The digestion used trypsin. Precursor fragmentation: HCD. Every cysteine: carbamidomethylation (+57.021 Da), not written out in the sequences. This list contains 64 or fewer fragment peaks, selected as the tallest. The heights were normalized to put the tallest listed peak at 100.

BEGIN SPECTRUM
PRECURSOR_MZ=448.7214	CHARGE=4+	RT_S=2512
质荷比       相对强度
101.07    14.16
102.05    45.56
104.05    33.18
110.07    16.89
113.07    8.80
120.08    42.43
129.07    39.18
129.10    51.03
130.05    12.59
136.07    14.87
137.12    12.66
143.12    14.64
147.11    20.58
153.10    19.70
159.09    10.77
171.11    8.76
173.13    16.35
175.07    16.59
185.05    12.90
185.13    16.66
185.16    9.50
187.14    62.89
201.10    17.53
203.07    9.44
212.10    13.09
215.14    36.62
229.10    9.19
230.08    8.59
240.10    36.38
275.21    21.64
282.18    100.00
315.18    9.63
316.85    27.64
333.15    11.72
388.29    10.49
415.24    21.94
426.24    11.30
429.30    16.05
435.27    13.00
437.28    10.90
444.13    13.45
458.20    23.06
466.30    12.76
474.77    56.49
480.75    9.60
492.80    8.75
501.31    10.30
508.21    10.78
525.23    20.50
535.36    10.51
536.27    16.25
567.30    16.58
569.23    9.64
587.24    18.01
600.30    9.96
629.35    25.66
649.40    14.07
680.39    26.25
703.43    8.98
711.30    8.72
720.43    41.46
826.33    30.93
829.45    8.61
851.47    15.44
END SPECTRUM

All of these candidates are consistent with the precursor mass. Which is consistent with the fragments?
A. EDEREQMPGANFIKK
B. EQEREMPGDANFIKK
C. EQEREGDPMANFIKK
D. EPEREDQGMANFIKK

Result: C, EQEREGDPMANFIKK. Counting the matched b and y ions gives 8 for A, 6 for B, 10 for C and 8 for D.

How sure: 99%
Marked peaks:
immonium Q	101.07
a1	102.05
immonium M	104.05
immonium F	120.08
y1-H2O	129.10
y1	147.11
b2-H2O	240.10
y2	275.21
y8^3+	316.85
internal ANF	333.15
y3	388.29
y7^2+	426.24
internal REGD	458.20
y8^2+	474.77
b4-H2O	525.23
y4	535.36
y5	649.40
b6-H2O	711.30
y6	720.43
b7-H2O	826.33
y7	851.47